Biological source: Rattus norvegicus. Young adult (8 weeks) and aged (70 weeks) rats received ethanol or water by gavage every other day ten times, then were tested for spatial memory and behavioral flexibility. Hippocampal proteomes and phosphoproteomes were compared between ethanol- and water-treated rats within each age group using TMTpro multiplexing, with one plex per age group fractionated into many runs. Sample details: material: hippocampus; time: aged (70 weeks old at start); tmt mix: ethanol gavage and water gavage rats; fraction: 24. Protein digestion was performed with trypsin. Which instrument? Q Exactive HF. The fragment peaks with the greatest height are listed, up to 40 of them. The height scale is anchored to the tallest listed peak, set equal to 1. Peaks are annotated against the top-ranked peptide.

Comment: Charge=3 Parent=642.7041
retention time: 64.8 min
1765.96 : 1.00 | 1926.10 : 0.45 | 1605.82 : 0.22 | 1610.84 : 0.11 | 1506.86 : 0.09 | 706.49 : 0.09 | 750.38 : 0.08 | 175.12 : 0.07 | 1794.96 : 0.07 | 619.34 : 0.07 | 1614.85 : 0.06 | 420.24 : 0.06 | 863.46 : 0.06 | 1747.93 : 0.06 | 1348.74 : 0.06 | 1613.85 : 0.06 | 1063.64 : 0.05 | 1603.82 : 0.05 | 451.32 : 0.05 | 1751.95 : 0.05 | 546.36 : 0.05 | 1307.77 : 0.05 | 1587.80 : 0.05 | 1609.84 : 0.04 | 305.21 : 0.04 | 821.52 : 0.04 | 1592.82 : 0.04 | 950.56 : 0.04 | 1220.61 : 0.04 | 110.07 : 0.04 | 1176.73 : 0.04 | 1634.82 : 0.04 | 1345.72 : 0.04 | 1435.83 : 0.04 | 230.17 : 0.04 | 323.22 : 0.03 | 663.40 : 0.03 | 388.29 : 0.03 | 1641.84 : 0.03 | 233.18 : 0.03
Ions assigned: [(175.12, "y1"), (305.21, "cleaved tag"), (420.24, "b1"), (619.34, "b3"), (706.49, "y3"), (750.38, "b4"), (821.52, "y4"), (863.46, "b5"), (950.56, "y5"), (1063.64, "y6"), (1176.73, "y7"), (1220.61, "b8"), (1307.77, "y8"), (1435.83, "y9"), (1506.86, "y10"), (1926.10, "prec")]
Candidates:
1) [+304.2071]-DAQMLIEDVK[+304.2071]R [very high, 99%]
Molecular formula: C71[13C]14H146N18[15N]4O25S | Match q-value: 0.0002